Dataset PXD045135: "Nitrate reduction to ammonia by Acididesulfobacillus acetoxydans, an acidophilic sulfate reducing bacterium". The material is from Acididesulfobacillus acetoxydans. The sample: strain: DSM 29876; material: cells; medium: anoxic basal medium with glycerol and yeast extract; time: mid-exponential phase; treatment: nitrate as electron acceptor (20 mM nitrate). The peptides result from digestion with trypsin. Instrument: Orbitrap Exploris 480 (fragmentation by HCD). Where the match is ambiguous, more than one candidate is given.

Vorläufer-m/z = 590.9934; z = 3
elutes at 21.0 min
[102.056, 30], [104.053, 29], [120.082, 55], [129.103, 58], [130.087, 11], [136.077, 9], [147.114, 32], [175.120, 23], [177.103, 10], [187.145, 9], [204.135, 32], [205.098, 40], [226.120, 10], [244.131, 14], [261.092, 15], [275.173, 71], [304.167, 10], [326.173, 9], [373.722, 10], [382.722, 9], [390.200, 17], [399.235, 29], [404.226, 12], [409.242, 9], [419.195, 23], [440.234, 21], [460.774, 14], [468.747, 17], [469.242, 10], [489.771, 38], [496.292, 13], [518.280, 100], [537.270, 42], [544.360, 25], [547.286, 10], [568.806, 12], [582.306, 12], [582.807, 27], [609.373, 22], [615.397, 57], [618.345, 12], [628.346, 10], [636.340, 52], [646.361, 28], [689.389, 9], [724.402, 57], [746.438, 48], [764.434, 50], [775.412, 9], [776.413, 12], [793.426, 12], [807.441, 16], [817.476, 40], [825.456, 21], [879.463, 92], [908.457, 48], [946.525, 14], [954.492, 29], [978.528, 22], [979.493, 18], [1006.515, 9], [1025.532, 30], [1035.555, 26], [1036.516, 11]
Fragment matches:
  147.114 y1
  544.360 y4
  615.397 y5
  746.438 y6
  373.722 y6²⁺
  817.476 y7
  409.242 y7²⁺
  946.525 y8
  399.235 b3
  496.292 b4
  609.373 b5
  724.402 b6
  825.456 b7
  954.492 b8
  1025.532 b9
  129.103 y1-H2O
  130.087 y1-NH3
  807.441 b7-H2O
  404.226 b7-H2O²⁺
  468.747 b8-H2O²⁺
  469.242 b8-NH3²⁺
  326.173 internal PLD
  102.056 E immonium
  104.053 M immonium
Candidate peptides:
- RIEPLDTEAMAQIRK - 0.99
Elemental formula: C75H131N23O24S | Precursor mass error: +7.1 ppm | Matched intensity: 38% | Bonds covered: 10 of 14 | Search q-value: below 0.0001 | Measured neutral mass: 1769.958 Da | Stretches of unproven order: R1-E3, Q12-R14
Probable co-eluting peptide: FGVDKVFDAGK (2+, m/z 591.81): y2 204.135, b2 205.098, y3 275.173, b3 304.167, y4 390.200, b4 419.195, y5 537.270, b5 547.286, y6 636.340, b6 646.361, y7 764.434, b7 793.426, y8 879.463, b8 908.457, y9 978.528, b9 979.493, y10 1035.555, b10 1036.516